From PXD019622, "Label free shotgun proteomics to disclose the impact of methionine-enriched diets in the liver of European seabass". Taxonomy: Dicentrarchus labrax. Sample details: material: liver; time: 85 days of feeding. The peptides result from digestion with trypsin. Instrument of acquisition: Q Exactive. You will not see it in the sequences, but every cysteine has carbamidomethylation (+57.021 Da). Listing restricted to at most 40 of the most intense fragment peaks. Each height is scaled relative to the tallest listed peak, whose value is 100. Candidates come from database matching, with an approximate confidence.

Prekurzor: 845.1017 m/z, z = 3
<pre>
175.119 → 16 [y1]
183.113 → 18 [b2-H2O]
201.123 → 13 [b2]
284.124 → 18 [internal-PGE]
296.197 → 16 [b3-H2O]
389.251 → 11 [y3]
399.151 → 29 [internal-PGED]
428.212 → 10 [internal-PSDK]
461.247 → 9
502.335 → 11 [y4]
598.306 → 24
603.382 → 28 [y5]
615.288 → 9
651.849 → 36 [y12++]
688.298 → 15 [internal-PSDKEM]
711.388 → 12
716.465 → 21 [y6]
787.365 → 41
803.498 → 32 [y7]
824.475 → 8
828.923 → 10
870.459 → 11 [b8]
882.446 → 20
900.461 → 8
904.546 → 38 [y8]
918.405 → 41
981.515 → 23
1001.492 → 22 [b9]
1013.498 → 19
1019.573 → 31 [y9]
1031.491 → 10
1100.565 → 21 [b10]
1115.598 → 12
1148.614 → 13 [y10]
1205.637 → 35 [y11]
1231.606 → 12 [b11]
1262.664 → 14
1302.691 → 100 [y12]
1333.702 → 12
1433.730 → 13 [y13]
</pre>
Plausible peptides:
- VTLPSDKEMVMPGEDTSLTLTLR: 99%
Elemental formula: C108H185N27O38S2; Mass error: +0.7 ppm; Intensity explained: 68%; Backbone bonds with an ion: 15 of 22; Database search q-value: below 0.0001; From protein: Elongation factor Tu (tufm, A0A8P4GFF2); Precursor neutral mass: 2532.283 Da; Order not shown by the fragments: V1-T2, L3-E8, T21-L22